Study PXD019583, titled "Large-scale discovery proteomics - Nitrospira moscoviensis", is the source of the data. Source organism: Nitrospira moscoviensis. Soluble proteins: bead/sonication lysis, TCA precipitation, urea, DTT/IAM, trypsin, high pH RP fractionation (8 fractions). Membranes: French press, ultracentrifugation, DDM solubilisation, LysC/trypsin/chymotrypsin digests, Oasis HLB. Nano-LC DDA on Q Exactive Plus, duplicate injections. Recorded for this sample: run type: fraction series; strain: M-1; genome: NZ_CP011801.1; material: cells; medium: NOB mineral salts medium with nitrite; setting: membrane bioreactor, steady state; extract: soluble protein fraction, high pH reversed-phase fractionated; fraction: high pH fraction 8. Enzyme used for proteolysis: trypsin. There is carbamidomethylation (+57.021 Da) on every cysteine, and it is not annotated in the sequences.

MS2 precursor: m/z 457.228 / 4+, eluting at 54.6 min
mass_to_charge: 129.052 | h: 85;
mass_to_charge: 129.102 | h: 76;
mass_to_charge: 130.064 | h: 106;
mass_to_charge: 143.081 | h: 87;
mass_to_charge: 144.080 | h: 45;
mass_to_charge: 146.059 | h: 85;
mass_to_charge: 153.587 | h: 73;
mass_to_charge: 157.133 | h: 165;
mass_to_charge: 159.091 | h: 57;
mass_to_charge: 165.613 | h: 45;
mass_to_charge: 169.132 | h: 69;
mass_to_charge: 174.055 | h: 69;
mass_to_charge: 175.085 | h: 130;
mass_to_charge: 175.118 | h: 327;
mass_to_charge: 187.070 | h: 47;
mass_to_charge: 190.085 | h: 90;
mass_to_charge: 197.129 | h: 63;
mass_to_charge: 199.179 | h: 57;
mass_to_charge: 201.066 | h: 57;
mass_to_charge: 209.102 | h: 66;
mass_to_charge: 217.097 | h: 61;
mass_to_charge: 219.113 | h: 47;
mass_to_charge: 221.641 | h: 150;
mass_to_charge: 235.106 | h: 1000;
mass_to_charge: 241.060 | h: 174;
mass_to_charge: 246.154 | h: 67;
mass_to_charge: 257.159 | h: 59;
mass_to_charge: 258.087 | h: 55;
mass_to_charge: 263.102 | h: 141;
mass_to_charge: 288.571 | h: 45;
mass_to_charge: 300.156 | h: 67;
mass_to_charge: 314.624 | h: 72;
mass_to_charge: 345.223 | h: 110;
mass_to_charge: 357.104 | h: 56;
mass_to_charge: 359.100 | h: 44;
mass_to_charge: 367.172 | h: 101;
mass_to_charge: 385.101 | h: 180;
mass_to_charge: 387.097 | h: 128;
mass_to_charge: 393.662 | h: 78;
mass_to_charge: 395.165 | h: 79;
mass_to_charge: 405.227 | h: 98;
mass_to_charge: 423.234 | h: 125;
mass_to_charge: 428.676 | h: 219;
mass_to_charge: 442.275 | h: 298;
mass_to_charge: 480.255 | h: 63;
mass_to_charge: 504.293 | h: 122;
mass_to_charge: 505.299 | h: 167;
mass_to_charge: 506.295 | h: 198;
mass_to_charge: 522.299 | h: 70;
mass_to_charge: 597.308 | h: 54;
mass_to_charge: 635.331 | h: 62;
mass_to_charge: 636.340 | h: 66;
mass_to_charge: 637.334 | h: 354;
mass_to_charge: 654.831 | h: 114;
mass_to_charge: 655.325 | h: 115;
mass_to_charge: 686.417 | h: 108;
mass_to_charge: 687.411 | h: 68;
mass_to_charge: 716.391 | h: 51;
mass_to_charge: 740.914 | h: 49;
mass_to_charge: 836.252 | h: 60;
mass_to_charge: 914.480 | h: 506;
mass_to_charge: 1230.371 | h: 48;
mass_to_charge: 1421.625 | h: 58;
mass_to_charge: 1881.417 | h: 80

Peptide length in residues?
Residue count: 17.

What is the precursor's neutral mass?
From (m/z − 1.00728) × 4 we get 1824.883 Da.

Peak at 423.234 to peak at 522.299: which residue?
The distance between the peaks is 99.065, which fits the residue mass of valine (V), 99.068.

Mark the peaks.
175.118: y1 +R
423.234: y3 +TF
522.299: y4 +V
716.391: y6 +GH
914.480: y8 +PT
597.308: y11²⁺ +AAH
654.831: y12²⁺ +D
263.102: b2 +DF
405.227: y3-H2O
504.293: y4-H2O
235.106: a2
300.156: internal ALD
395.165: internal DAAH

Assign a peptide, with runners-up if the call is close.
DFAALDAAHPTGHVTFR (confidence 0.99)

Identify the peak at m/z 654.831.
At m/z 654.831 the ion is y12²⁺, which denotes the last 12 residues (DAAHPTGHVTFR), charge 2+.

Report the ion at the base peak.
m/z 235.106 is assigned as a2, that is, the first 2 residues (DF), charge 1+, minus CO.

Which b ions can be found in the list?
b2.